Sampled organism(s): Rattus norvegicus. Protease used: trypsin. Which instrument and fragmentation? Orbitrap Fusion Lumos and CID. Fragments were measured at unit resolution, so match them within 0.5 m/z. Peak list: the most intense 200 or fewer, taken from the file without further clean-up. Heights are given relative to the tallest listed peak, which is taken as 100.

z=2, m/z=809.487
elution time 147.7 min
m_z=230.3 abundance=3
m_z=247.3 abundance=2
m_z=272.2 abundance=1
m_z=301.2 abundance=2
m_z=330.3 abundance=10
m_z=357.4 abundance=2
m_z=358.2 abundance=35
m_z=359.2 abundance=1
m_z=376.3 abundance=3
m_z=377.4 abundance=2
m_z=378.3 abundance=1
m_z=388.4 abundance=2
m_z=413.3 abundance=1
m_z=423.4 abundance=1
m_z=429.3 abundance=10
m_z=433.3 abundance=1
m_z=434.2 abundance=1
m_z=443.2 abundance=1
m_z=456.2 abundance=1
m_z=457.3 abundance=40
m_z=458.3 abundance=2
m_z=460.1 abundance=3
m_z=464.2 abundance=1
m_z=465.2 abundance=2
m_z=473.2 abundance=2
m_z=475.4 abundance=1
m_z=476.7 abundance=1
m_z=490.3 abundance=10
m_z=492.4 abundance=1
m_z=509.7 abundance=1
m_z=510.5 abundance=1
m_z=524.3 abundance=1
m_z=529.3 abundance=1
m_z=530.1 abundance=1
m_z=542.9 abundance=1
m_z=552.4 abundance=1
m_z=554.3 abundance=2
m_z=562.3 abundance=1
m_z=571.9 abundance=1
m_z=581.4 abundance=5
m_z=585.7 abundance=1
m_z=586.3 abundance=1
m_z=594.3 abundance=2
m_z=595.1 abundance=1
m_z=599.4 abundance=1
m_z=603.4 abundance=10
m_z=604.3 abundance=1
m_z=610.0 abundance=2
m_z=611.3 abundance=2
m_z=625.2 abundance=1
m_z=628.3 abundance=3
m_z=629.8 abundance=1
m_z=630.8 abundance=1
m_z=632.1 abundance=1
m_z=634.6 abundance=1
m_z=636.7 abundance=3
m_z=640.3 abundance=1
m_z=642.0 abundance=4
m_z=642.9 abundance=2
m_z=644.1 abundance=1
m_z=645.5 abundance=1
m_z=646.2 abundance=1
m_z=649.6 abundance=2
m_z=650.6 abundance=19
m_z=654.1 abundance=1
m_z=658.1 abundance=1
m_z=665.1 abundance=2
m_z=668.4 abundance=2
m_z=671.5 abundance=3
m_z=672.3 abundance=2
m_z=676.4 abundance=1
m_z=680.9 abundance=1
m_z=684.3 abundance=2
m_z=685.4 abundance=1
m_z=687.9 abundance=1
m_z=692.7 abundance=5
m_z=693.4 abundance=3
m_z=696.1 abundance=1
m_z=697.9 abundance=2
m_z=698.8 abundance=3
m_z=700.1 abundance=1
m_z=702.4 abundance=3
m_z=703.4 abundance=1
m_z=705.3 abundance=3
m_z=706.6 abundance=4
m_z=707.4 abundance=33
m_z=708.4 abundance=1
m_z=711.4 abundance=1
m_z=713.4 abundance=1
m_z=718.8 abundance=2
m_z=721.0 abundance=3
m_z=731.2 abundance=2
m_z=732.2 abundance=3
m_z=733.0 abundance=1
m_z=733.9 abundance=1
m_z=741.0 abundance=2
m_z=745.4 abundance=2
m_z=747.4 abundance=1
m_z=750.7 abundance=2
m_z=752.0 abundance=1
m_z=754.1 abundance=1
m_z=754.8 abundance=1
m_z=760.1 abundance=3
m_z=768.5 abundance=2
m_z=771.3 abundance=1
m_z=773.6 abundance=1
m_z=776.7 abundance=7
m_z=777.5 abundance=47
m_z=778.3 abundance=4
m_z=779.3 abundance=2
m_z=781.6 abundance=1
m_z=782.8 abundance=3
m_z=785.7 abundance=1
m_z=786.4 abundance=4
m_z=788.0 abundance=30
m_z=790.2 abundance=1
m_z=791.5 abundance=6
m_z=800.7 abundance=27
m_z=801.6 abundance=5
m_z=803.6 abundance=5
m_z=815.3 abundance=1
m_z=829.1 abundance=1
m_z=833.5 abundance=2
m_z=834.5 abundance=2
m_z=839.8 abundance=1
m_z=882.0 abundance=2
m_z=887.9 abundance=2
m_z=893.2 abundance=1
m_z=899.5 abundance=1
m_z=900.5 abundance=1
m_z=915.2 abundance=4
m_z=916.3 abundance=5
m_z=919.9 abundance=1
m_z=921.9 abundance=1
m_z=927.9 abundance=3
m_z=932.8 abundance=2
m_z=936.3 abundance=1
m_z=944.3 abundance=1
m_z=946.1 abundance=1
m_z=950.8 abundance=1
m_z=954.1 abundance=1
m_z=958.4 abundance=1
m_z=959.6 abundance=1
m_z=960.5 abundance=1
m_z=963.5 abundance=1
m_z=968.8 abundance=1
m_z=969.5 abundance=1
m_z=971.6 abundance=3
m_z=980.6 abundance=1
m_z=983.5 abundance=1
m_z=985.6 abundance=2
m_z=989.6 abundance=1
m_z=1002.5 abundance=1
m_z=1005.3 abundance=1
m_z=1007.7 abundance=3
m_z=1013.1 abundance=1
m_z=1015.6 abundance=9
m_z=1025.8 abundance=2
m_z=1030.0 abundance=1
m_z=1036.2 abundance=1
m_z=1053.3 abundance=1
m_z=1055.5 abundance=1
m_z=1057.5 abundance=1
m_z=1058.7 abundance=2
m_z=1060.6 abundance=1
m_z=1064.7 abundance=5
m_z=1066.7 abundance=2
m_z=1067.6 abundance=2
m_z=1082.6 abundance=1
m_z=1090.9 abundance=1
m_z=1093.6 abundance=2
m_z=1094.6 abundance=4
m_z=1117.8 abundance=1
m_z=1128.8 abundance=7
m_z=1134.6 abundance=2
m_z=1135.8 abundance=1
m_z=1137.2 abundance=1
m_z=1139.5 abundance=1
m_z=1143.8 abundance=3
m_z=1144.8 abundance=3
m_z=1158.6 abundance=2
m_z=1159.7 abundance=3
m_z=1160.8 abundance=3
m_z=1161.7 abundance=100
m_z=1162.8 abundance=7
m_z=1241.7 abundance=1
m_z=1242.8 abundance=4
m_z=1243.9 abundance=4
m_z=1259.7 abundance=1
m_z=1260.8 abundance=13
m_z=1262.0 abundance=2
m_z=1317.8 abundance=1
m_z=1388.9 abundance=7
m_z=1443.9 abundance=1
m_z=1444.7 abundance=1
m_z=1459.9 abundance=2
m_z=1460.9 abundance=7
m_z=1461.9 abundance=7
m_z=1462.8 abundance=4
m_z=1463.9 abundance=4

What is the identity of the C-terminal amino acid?
Lysine [K].

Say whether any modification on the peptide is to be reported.
Modified: yes (a TMT 6/10/11-plex tag on the N-terminus and a TMT 6/10/11-plex tag on K11).

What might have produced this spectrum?
(tmt)-QVPGGFTVINK(tmt) [99%]

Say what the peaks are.
330.3 a1, 358.2 b1, 359.2 b1 13C, 376.3 y1, 429.3 a2, 457.3 b2, 458.3 b2 13C, 490.3 y2, 581.4 y9++, 603.4 y3, 604.3 y3 13C, 702.4 y4, 703.4 y4 13C, 800.7 parent-H2O++, 803.6 y5, 1007.7 y7, 1015.6 b8, 1064.7 y8, 1128.8 b9, 1161.7 y9, 1162.8 y9 13C, 1260.8 y10, 1262.0 y10 13C